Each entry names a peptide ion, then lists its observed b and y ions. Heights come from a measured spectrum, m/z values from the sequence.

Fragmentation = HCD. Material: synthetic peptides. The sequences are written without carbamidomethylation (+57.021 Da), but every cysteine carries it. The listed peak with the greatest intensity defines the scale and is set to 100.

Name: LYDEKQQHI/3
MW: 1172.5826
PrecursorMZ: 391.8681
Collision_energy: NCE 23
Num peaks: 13
132.102 2 y1
269.161 5 y2
277.155 4 b2
327.190 4 y5^2
391.711 19 y6^2
397.219 2 y3
449.225 51 y7^2
521.751 5 b8^2
525.278 4 y4
530.757 100 y8^2
653.373 4 y5
782.416 4 y6
897.442 3 y7

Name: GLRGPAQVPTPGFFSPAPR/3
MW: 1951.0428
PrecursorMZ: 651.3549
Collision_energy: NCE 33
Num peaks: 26
171.113 19 b2
175.119 3 y1
220.634 1 y4^2
272.172 4 y2
276.666 5 b6^2
327.214 4 b3
340.696 17 b7^2
343.209 1 y3
384.235 1 b4
390.230 8 b8^2
438.756 3 b9^2
440.262 31 y4
488.256 62 y9^2
527.294 34 y5
538.780 6 y10^2
552.325 15 b6
587.306 2 y11^2
674.362 40 y6
680.384 85 b7
779.452 82 b8
821.430 21 y7
878.452 41 y8
975.505 100 y9
977.553 32 b10
1076.552 11 y10
1173.605 59 y11

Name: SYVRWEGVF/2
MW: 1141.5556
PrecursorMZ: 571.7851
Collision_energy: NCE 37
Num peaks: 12
166.086 100 y1
251.103 15 b2
265.155 4 y2
350.171 3 b3
489.246 5 b8^2
506.272 22 b4
692.352 6 b5
793.399 25 y6
821.394 30 b6
878.416 95 b7
892.468 20 y7
977.484 14 b8

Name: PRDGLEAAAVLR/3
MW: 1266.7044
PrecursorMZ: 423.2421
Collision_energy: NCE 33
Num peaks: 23
175.119 29 y1
194.139 1 y3^2
213.608 6 b4^2
229.658 2 y4^2
254.161 7 b2
265.176 2 y5^2
270.150 5 b5^2
288.203 29 y2
334.672 17 b6^2
369.188 3 b3
370.190 16 b7^2
387.271 50 y3
405.709 2 b8^2
426.210 30 b4
458.309 100 y4
529.346 68 y5
539.294 50 b5
600.383 42 y6
668.336 56 b6
729.425 6 y7
739.373 26 b7
810.410 7 b8
881.448 3 b9

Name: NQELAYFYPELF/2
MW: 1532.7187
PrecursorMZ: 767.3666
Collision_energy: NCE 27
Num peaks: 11
166.086 29 y1
243.109 14 b2
279.170 27 y2
372.151 11 b3
485.235 13 b4
505.266 100 y4
556.273 20 b5
668.329 27 y5
719.336 14 b6
866.404 27 b7
1029.468 33 b8

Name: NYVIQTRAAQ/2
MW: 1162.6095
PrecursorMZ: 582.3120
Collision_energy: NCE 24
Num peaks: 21
147.076 23 y1
218.114 8 y2
278.114 92 b2
289.151 4 y3
337.683 2 y6^2
377.182 100 b3
394.225 5 y7^2
443.759 5 y8^2
445.252 8 y4
473.759 3 b8^2
490.266 10 b4
509.277 2 b9^2
525.291 3 y9^2
546.299 19 y5
618.325 1 b5
674.358 33 y6
787.442 60 y7
875.473 2 b7
886.510 37 y8
946.510 3 b8
1017.548 8 b9

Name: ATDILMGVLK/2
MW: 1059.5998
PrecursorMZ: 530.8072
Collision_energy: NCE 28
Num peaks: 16
147.113 7 y1
173.092 28 b2
260.197 11 y2
288.119 28 b3
359.265 2 y3
387.251 1 y7^2
401.203 12 b4
416.287 19 y4
495.289 4 y9^2
514.287 6 b5
547.327 40 y5
660.411 82 y6
773.495 30 y7
801.417 2 b8
888.522 100 y8
989.570 7 y9

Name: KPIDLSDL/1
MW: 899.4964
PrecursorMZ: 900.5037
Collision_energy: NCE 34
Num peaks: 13
132.102 2 y1
226.155 35 b2
247.129 5 y2
334.161 10 y3
339.239 100 b3
447.245 3 y4
454.266 70 b4
562.272 5 y5
567.350 80 b5
654.382 33 b6
675.356 4 y6
769.409 46 b7
772.409 38 y7

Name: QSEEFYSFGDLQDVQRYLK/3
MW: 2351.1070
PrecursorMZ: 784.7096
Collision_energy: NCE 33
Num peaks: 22
147.113 19 y1
216.098 6 b2
260.197 5 y2
403.748 2 y6^2
423.260 2 y3
525.291 2 y8^2
581.833 13 y9^2
639.346 2 y10^2
667.857 16 y11^2
707.420 8 y5
741.391 15 y12^2
784.907 100 y13^2
806.488 11 y6
866.439 24 y14^2
921.515 15 y7
939.973 13 y15^2
1004.494 2 y16^2
1049.574 15 y8
1069.016 5 y17^2
1162.658 8 y9
1277.685 2 y10
1334.706 7 y11